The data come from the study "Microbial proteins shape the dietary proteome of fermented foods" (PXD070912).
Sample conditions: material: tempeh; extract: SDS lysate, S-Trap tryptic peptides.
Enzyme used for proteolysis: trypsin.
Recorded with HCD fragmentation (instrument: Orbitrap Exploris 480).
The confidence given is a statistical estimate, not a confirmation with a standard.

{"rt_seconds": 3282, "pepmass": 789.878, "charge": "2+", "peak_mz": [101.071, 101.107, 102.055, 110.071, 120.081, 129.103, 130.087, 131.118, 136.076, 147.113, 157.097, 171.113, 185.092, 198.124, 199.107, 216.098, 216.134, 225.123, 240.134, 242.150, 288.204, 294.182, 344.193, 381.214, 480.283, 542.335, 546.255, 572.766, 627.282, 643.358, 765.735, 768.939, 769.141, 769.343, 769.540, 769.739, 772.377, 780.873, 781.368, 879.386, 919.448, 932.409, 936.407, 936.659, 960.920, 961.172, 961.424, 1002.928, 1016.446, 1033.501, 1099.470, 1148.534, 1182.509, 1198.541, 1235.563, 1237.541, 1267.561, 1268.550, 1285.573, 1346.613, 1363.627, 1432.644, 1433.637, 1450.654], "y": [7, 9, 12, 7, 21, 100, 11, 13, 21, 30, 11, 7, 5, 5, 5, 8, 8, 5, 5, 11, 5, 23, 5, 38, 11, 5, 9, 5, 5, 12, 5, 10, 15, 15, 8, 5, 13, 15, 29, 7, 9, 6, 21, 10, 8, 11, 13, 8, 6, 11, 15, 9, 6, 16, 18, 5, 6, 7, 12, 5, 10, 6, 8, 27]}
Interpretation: KSQSDNFEYVSFK
Estimated probability: 0.99
PTMs: none | Formula: C71H103N17O24 | Matched intensity: 67% | Cleavages seen: 10 of 12 | Order not fixed by the main ion series: N6-E8
Annotation: 147.113 -> y1; 294.182 -> y2; 381.214 -> y3; 480.283 -> y4; 1033.501 -> y8; 1148.534 -> y9; 1235.563 -> y10; 1363.627 -> y11; 1450.654 -> y12; 216.134 -> b2; 344.193 -> b3; 546.255 -> b5; 936.407 -> b8; 1099.470 -> b9; 1198.541 -> b10; 1285.573 -> b11; 1432.644 -> b12; 129.103 -> y1-18; 130.087 -> y1-17; 1433.637 -> y12-17; 198.124 -> b2-18; 199.107 -> b2-17; 1267.561 -> b11-18; 1268.550 -> b11-17; 101.107 -> a1; 780.873 -> prec-18^2; 781.368 -> prec-17^2; 216.098 -> int(SQ); 101.071 -> Q immonium; 102.055 -> E immonium; 120.081 -> F immonium; 136.076 -> Y immonium